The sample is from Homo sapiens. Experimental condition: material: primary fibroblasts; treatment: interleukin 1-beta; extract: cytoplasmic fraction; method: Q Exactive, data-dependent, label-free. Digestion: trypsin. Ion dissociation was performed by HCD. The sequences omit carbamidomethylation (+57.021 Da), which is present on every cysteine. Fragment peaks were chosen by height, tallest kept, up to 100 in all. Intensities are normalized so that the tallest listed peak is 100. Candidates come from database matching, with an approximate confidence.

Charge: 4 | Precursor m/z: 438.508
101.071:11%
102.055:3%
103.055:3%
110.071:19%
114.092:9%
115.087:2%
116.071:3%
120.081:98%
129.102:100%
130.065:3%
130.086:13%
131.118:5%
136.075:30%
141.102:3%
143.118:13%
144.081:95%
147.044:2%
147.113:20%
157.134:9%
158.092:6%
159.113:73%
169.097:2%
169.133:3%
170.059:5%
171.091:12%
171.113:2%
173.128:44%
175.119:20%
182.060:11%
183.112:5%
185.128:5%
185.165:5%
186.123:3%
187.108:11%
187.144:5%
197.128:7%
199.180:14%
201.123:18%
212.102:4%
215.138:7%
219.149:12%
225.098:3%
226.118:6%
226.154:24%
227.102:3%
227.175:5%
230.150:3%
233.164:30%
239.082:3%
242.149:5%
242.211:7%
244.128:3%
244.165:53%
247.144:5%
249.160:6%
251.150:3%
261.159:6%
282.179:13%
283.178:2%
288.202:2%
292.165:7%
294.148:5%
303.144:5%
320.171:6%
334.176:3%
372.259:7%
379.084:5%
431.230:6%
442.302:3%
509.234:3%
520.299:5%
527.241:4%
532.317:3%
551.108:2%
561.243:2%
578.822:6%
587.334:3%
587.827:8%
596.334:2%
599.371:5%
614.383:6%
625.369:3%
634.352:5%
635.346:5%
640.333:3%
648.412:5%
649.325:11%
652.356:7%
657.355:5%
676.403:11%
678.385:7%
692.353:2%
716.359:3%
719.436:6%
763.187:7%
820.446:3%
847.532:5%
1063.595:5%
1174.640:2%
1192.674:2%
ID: ISVFIQTDKALYKPK
Chance of being right: 0.99
Formula: C83H135N19O22
Theoretical neutral mass: 1750.0029 Da
Cleavages seen: 9 of 14
Protein match: CD109 antigen (CD109, Q6YHK3)
Protein's organism: Homo sapiens
Residues the ladder does not order: I1-S2, V3-I5, T7-D8, L11-Y12
Fragment annotation: 147.11 y1, 244.17 y2, 372.26 y3, 648.41 y5, 719.44 y6, 847.53 y7, 1063.60 y9, 532.32 y9^2+, 596.33 y10^2+, 201.12 b2, 129.10 y1-H2O, 130.09 y1-NH3, 226.15 y2-H2O, 1174.64 y10-NH3, 587.33 y10-H2O^2+, 587.83 y10-NH3^2+, 183.11 b2-H2O, 282.18 b3-H2O, 173.13 a2, 334.18 internal-SVF, 101.07 imm(Q), 120.08 imm(F), 136.08 imm(Y)